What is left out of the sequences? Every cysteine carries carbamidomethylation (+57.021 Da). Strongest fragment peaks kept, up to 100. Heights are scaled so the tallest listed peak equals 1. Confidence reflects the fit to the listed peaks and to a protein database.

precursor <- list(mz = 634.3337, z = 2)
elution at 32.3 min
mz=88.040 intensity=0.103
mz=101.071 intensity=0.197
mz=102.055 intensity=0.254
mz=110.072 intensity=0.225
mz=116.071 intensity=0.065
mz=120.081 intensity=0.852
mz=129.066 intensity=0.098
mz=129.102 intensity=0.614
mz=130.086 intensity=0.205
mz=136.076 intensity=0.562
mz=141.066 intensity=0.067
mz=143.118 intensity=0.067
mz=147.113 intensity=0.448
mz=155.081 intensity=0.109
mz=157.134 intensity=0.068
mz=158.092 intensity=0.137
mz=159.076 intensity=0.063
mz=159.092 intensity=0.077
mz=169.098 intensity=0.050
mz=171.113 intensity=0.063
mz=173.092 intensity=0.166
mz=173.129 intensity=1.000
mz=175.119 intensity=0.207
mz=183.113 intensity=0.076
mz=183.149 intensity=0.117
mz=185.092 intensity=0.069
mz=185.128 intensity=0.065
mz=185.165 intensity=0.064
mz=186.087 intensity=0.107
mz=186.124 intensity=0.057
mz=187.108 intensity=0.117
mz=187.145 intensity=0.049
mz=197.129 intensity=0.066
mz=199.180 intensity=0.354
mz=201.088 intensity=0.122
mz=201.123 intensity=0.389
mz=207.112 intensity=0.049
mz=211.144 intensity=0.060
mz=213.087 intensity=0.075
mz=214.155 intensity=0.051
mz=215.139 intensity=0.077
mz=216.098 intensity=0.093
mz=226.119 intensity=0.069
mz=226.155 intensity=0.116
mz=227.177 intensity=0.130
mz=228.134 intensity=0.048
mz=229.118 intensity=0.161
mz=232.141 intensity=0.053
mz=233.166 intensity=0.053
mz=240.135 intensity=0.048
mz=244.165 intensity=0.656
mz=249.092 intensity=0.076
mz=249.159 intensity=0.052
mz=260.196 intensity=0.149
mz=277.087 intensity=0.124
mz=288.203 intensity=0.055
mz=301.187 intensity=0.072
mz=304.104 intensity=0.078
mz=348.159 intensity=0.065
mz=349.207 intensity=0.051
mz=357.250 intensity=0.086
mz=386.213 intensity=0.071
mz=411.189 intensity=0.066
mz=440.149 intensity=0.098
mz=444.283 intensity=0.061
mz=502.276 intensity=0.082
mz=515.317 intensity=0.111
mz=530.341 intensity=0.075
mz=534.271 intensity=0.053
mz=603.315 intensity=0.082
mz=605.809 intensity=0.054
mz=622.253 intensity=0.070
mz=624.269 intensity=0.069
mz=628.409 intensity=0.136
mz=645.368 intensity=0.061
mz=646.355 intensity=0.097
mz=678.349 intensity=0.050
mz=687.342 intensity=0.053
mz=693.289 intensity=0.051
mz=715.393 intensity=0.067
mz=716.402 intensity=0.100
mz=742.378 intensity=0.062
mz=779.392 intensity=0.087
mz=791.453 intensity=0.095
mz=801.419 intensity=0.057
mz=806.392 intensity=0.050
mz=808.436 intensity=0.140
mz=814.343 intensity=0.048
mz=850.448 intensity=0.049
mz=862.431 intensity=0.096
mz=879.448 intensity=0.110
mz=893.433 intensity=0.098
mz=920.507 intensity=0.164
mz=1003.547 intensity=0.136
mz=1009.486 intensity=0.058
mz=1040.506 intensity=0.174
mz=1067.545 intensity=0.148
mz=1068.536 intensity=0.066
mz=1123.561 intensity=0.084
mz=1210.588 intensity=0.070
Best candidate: TVM[Oxidation]EYLASIPK
Match probability: 99%
Alternatives: n/a
Modifications: oxidation on M3
Molecular formula: C57H94N12O18S
Calculated mass: 1266.6530 Da
Precursor mass error: -0.1 ppm
Peak labels: 102.055 (E immonium), 129.102 (y1-H2O+), 130.086 (y1-NH3+), 136.076 (Y immonium), 147.113 (y1+), 173.129 (a2+), 183.113 (b2-H2O+), 201.123 (b2+), 226.155 (y2-H2O+), 244.165 (y2+), 249.159 (y5-H2O++), 348.159 (b3+), 357.250 (y3+), 440.149 (int. M[Oxidation]EY), 444.283 (y4+), 502.276 (y9-CH4SO++), 515.317 (y5+), 534.271 (y9++), 622.253 (b5-H2O+), 628.409 (y6+), 920.507 (y8+), 1003.547 (y9-CH4SO+), 1067.545 (y9+)

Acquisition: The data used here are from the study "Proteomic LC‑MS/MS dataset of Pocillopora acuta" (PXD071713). Origin (species): Pocillopora acuta. Protein cleavage by trypsin. Setup: Q Exactive HF, HCD.